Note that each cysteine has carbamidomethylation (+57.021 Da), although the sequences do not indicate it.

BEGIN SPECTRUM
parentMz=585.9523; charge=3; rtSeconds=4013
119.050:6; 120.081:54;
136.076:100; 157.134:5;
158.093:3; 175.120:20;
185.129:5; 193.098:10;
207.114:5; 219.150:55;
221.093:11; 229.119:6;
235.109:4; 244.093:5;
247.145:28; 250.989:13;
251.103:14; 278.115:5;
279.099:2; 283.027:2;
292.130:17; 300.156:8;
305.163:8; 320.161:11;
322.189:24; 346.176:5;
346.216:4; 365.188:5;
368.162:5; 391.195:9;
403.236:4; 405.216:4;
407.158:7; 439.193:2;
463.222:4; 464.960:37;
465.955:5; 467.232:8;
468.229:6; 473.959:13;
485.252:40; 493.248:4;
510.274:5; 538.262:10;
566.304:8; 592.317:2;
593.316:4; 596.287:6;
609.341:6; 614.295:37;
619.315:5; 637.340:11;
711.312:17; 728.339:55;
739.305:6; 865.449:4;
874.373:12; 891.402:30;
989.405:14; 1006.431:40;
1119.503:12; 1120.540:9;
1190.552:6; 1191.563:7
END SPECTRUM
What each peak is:
120.081  immonium F
136.076  immonium Y
157.134  internal AL-CO
158.093  y1-NH3
175.120  y1
185.129  internal AL
193.098  internal GY-CO
207.114  internal YA-CO
219.150  a2
221.093  internal GY
229.119  internal LD
235.109  internal YA
244.093  internal NE
247.145  b2
251.103  internal DY-CO
278.115  internal YN
279.099  internal DY
292.130  internal GYA
300.156  internal ALD
305.163  y2-NH3
320.161  internal VGY
322.189  y2
346.216  b3
403.236  b4
405.216  internal GYAL
407.158  internal YNE
463.222  internal YALD
468.229  y3-NH3
485.252  y3
566.304  b5
596.287  y4-H2O
609.341  a6
614.295  y4
637.340  b6
711.312  y5-NH3
728.339  y5
865.449  b8
874.373  y6-NH3
891.402  y6
989.405  y7-NH3
1006.431  y7
1190.552  y9
1191.563  y9 M+1
Rank 1: FVVGYALDYNEYFR, probability 0.99
Mods: none
Chemical formula: C85H114N18O23
Mass error: +2.6 ppm
Explained intensity: 81%
Cleavages seen: 12 of 13
Stretches of unproven order: F1-V2

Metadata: organism=Homo sapiens. Ion dissociation was performed by HCD.